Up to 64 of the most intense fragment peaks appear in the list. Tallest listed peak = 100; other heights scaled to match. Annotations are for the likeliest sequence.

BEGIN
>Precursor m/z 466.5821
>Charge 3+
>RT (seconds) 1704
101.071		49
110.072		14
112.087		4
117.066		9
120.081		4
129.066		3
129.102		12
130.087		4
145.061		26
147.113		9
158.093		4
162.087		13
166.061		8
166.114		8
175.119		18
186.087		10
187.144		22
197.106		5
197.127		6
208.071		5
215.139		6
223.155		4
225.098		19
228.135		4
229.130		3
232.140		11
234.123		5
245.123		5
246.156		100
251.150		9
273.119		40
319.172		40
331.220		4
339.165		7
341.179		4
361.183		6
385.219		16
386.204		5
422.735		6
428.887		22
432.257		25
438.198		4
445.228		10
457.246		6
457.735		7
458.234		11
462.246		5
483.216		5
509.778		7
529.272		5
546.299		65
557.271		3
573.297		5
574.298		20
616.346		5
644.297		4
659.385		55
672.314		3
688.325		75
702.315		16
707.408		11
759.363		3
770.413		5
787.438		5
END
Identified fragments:
175.119 → y1
331.220 → y2
166.114 → y2++
509.778 → y8++
428.887 → y10+++
251.150 → b2
158.093 → y1-NH3
688.325 → y5-NH3
223.155 → a2
101.071 → immonium Q
110.072 → immonium H
112.087 → immonium R-NH3
Sequences that fit:
1) LHELTVMQDRR (confidence 99%)
Formula: C58H100N20O18S; Mass error: -0.0 ppm; Backbone bonds with an ion: 5 of 10; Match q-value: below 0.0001; Source protein: Kinesin-1 heavy chain (KIF5B, P33176); Taxon: Homo sapiens; Observed mass: 1396.724 Da; Order taken from the database: L4-D9
Probably co-isolated: SGQLNLSGR [z=2] - b2 145.061, y2 232.140, b3 273.119, y3 319.172, b4 386.204, y4 432.257, y5 546.299, y6 659.385, y7 787.438

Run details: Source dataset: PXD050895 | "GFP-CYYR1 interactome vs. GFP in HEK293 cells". organism=Homo sapiens. Experimental condition: strain: HEK293; material: cell lysate; extract: GFP-Trap affinity pull-down. Protease: trypsin. Tandem mass spectra were obtained on Q Exactive HF-X by means of HCD fragmentation.